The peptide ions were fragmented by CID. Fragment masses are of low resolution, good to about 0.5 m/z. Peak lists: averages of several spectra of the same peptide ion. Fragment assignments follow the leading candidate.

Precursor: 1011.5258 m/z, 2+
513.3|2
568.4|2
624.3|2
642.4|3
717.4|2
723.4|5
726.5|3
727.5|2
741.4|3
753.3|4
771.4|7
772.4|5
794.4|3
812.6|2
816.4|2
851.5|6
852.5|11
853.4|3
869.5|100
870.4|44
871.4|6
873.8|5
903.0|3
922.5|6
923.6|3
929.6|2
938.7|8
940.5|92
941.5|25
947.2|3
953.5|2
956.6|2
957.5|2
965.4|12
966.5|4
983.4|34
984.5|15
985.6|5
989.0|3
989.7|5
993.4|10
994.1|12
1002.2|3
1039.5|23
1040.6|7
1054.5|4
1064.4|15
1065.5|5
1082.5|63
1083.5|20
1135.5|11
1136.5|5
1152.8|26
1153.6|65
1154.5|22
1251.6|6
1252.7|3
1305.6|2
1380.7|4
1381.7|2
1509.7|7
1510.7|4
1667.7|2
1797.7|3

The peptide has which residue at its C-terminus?
The residue is lysine (K).

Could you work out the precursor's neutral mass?
In daltons, 2021.037, from (m/z − 1.00728) × 2.

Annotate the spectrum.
{"869.5": "y8", "940.5": "y9", "1153.6": "b10", "1082.5": "b9", "983.4": "b8", "1152.8": "y11", "941.5": "y9+i", "1039.5": "y10", "1154.5": "b10+i", "1083.5": "b9+i", "1064.4": "b9-H2O", "984.5": "b8+i", "965.4": "b8-H2O", "1135.5": "b10-H2O", "852.5": "b7-H2O or y8-NH3", "1040.6": "y10+i", "1509.7": "y14", "771.4": "b6", "1251.6": "y12", "851.5": "y8-H2O", "922.5": "y9-H2O", "1065.5": "b9-H2O+i", "1136.5": "b10-H2O+i", "1380.7": "y13", "966.5": "b8-H2O+i", "753.3": "b6-H2O", "1510.7": "y14+i", "947.2": "y17²⁺", "1252.7": "y12+i", "642.4": "b5", "513.3": "b4", "1667.7": "b15", "624.3": "b5-H2O", "1381.7": "y13+i", "568.4": "y5"}

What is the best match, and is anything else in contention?
#1 EFHVEEVLVAPGFNVHAK: 0.99

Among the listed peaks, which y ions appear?
y5, y8, y9, y10, y11, y12, y13, y14 and y17.

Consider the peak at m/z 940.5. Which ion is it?
m/z 940.5 is identified as y9, representing the last 9 residues (APGFNVHAK), charge 1+.

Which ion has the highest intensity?
m/z 869.5 is y8: the last 8 residues (PGFNVHAK), charge 1+.